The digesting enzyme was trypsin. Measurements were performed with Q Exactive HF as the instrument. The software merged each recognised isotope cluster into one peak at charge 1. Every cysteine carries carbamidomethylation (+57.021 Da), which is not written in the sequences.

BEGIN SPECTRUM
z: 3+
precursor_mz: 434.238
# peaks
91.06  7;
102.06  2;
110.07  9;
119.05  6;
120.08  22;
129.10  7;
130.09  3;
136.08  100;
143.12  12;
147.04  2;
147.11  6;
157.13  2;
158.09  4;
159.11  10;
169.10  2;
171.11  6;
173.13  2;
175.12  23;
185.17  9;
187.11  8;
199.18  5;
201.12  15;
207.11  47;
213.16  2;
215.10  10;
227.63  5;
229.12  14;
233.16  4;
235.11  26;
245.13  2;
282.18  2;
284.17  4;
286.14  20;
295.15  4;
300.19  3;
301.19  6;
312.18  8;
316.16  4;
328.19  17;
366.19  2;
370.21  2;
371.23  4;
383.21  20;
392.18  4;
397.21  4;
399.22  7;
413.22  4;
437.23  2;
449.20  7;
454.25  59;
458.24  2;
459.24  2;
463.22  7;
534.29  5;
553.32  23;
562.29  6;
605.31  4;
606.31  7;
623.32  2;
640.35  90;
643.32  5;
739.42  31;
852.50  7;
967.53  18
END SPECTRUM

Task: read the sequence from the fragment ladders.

Neutral precursor mass: 1299.692 Da, from m/z 434.238 at charge 3+.

y ions: C-terminus first, starting mass water plus a proton (19.018):
y1 175.12: +156.10 = R
y2 312.18: +137.06 = H
y3 383.21: +71.03 = A
y4 454.25: +71.04 = A
y5 553.32: +99.07 = V
y6 640.35: +87.03 = S
y7 739.42: +99.07 = V
y8 852.50: +113.08 = L/I
y9 967.53: +115.03 = D
Delta mass, final y ion to intact peptide (MH+): 333.17 = an unresolved gap

In the b series, reading runs from the N-terminus and begins at a proton (1.007):
b2 235.11: +234.10 = a mass that would fit A + Y, or F + S, or H + P
b4 449.20: +214.09 = a mass that would fit D + V
b5 562.29: +113.09 = L/I

The complement of y 967.53 lies 99.07 from b 235.11: V

Together the steps give {234.10}VDLVSVAAHR, with each open stretch written as its mass. Mass does not tell L from I, so L stands for either.

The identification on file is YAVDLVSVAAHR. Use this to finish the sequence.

Gap 234.10 -> YA (234.100)
Whole peptide: calculated 1299.694 Da, measured 1299.692.

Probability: 99%
Explained peaks: immonium H = 110.07 | immonium Y = 136.08 | int AV-CO = 143.12 | y1-NH3+ = 158.09 | int VS-CO = 159.11 | int VS-H2O = 169.10 | int AV = 171.11 | y1+ = 175.12 | int LV-CO = 185.17 | int VS = 187.11 | int DL-CO = 201.12 | a2+ = 207.11 | int LV = 213.16 | int VD = 215.10 | y4++ = 227.63 | int DL = 229.12 | b2+ = 235.11 | int LVS-H2O = 282.18 | int AVD = 286.14 | y2-NH3+ = 295.15 | int LVS = 300.19 | y2+ = 312.18 | b3-H2O+ = 316.16 | int VDL = 328.19 | y3-NH3+ = 366.19 | y7++ = 370.21 | y3+ = 383.21 | int AVDL = 399.22 | y4-NH3+ = 437.23 | b4+ = 449.20 | y4+ = 454.25 | a5+ = 534.29 | y5+ = 553.32 | b5+ = 562.29 | y6-NH3+ = 623.32 | y6+ = 640.35 | y7+ = 739.42 | y8+ = 852.50 | y9+ = 967.53